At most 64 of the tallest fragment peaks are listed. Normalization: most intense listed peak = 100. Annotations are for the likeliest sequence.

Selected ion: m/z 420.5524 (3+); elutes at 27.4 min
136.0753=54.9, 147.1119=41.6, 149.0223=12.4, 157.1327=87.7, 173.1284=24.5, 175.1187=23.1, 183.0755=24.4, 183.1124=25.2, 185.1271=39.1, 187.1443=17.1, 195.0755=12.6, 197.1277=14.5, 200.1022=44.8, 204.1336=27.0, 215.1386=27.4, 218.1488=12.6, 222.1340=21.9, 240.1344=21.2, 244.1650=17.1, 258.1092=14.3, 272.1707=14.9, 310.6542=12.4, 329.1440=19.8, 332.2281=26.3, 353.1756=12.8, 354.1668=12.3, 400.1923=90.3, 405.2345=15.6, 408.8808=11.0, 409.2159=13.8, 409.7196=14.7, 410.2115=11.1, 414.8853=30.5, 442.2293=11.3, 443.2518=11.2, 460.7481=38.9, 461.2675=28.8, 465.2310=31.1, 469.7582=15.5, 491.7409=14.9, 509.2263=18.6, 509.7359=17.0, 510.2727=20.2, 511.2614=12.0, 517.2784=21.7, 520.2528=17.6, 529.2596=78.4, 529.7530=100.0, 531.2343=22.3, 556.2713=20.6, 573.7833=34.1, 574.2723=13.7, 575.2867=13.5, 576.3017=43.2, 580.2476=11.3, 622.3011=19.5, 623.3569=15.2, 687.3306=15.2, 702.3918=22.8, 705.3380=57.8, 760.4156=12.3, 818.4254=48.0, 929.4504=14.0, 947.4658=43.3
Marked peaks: 147.1119 = y1, 157.1327 = a2, 185.1271 = b2, 200.1022 = internal-AQ, 204.1336 = y2, 222.1340 = y4-H2O++, 258.1092 = internal-QE, 329.1440 = internal-AQE, 332.2281 = y3, 353.1756 = y6++, 409.7196 = y7++, 414.8853 = precursor-NH3+++, 442.2293 = b4, 461.2675 = y4, 465.2310 = y8-H2O++, 520.2528 = b9-NH3++, 529.2596 = y9-H2O++, 529.7530 = y9-NH3++, 573.7833 = y10++, 576.3017 = y5, 687.3306 = y6-H2O, 705.3380 = y6, 818.4254 = y7, 929.4504 = y8-H2O, 947.4658 = y8
Candidates:
1. LAQELEDEKGK: near certain, 99%
Modifications: none
Molecular formula: C53H90N14O21
Monoisotopic mass: 1258.6405 Da
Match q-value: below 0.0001
Source protein: Phosphoacetylglucosamine mutase (Pgm3, G3GTC9)
Organism: Cricetulus griseus
Measured neutral mass: 1258.635 Da

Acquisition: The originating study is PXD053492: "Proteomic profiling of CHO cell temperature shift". The sample derives from Cricetulus griseus. Experimental condition: strain: CHO-K1 (monoclonal antibody producing); material: cells; medium: SFM-II; treatment: temperature shift to 31 °C. Proteins were cut into peptides with trypsin. Tandem mass spectra were obtained on Orbitrap Eclipse by means of HCD fragmentation.